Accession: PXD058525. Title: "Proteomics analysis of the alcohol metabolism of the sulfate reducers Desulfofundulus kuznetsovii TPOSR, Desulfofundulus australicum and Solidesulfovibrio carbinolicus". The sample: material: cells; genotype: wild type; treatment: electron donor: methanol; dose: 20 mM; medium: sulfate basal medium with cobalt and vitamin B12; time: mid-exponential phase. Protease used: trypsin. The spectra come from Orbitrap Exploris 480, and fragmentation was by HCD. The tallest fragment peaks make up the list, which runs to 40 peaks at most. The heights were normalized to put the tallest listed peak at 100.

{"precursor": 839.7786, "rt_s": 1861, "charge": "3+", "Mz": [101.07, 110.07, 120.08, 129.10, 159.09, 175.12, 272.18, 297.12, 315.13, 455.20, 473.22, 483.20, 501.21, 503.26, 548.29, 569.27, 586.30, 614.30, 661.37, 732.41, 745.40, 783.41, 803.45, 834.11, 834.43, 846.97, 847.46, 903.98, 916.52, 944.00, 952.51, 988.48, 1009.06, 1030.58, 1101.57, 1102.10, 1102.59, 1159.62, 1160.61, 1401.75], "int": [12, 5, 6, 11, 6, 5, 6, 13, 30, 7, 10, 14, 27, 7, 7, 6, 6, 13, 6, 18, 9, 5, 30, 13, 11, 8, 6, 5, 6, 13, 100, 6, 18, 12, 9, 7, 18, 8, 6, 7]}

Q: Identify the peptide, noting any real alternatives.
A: EGQWIPNKYGGKENIAAIEMLR
Confidence: 99%

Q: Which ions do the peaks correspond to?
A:
m/z 101.07: imm(Q)
m/z 159.09: imm(W)
m/z 175.12: y(1)
m/z 297.12: b(3)-H2O
m/z 315.13: b(3)
m/z 473.22: a(4)
m/z 483.20: b(4)-H2O
m/z 501.21: b(4)
m/z 503.26: int PNKY
m/z 548.29: y(4)
m/z 586.30: a(5)
m/z 614.30: b(5)
m/z 661.37: y(5)
m/z 732.41: y(6)
m/z 803.45: y(7)
m/z 834.11: precursor-NH3³⁺
m/z 846.97: y(15)²⁺
m/z 903.98: y(16)²⁺
m/z 916.52: y(8)
m/z 944.00: y(17)-NH3²⁺
m/z 952.51: y(17)²⁺
m/z 1009.06: y(18)²⁺
m/z 1030.58: y(9)
m/z 1102.10: y(19)²⁺
m/z 1159.62: y(10)
m/z 1401.75: y(13)

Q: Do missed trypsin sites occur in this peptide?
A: The missed-cleavage count is 2, with no cut after K8 and K12.

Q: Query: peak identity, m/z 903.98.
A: m/z 903.98 = y(16)²⁺; the last 16 residues (NKYGGKENIAAIEMLR), charge 2+.